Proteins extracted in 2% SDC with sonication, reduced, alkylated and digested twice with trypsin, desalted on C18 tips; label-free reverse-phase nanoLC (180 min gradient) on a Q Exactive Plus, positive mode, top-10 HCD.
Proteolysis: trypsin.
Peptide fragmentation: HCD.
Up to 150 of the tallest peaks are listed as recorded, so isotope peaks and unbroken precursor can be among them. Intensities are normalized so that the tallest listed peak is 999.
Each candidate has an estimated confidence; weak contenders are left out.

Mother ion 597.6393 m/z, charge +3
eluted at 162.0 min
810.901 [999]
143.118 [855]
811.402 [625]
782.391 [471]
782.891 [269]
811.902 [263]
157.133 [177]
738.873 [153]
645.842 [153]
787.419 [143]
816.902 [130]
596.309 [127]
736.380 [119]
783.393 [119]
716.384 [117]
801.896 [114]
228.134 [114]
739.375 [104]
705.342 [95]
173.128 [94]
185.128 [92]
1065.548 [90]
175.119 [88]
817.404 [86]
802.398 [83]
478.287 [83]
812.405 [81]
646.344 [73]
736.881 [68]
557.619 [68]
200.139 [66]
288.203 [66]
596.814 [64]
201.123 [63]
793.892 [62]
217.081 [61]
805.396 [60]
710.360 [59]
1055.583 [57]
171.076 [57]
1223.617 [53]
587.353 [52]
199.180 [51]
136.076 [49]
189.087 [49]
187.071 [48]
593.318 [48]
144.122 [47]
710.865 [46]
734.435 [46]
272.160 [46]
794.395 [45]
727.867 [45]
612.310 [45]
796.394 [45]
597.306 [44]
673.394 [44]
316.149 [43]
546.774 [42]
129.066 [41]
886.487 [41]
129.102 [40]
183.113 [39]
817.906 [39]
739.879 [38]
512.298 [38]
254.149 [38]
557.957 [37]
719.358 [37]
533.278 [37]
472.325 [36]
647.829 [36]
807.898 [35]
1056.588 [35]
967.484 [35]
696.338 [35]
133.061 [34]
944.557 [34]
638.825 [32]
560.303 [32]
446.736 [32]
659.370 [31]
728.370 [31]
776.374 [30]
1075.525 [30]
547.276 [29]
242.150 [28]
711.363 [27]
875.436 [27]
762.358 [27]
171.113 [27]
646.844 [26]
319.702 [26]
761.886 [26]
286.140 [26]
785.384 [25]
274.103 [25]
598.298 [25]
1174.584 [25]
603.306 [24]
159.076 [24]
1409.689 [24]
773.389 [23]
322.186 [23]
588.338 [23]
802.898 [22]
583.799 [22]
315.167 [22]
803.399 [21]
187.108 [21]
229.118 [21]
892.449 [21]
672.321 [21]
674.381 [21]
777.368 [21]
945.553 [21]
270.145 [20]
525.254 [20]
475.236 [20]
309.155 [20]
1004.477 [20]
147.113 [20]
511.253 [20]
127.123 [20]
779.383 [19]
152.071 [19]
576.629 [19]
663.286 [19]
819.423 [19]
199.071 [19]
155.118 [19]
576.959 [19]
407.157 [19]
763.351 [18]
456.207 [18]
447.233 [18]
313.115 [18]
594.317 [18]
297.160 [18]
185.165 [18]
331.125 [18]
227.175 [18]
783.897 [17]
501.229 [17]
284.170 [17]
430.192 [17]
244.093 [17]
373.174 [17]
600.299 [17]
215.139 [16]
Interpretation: [Carbamidomethyl]-IGSGEVVAELADDRFR
Conf.: leaning
Identified fragments: 143.118 [a1], 144.122 [a1 isotope], 157.133 [int LA-CO], 159.076 [int GE-CO], 171.113 [b1], 175.119 [y1], 185.128 [int LA], 187.071 [int GE], 200.139 [a2], 201.123 [int EV-CO], 228.134 [b2], 229.118 [int EV], 274.103 [int SGE], 286.140 [int GEV], 297.160 [y4²⁺], 315.167 [b3], 322.186 [y2], 331.125 [int GSGE], 373.174 [int SGEV], 446.736 [y7²⁺], 478.287 [y3], 501.229 [b5], 511.253 [y8²⁺], 546.774 [y9²⁺], 547.276 [y9²⁺ isotope], 593.318 [y4], 594.317 [y4 isotope], 600.299 [b6], 645.842 [y11²⁺], 646.344 [y11²⁺ isotope], 646.844 [y11²⁺ 2nd isotope], 710.360 [y12²⁺], 710.865 [y12²⁺ isotope], 711.363 [y12²⁺ 2nd isotope], 738.873 [y13²⁺], 739.375 [y13²⁺ isotope], 739.879 [y13²⁺ 2nd isotope], 762.358 [y6-NH3], 773.389 [y14-H2O²⁺], 779.383 [y6], 782.391 [y14²⁺], 782.891 [y14²⁺ isotope], 783.393 [y14²⁺ 2nd isotope], 783.897 [y14²⁺ 3rd isotope], 801.896 [y15-H2O²⁺], 802.398 [y15-H2O²⁺ isotope], 802.898 [y15-H2O²⁺ 2nd isotope], 803.399 [y15-H2O²⁺ 3rd isotope], 810.901 [y15²⁺], 811.402 [y15²⁺ isotope], 811.902 [y15²⁺ 2nd isotope], 812.405 [y15²⁺ 3rd isotope], 875.436 [y7-NH3], 1004.477 [y8-NH3], 1065.548 [b11-H2O], 1075.525 [y9-NH3], 1174.584 [y10-NH3]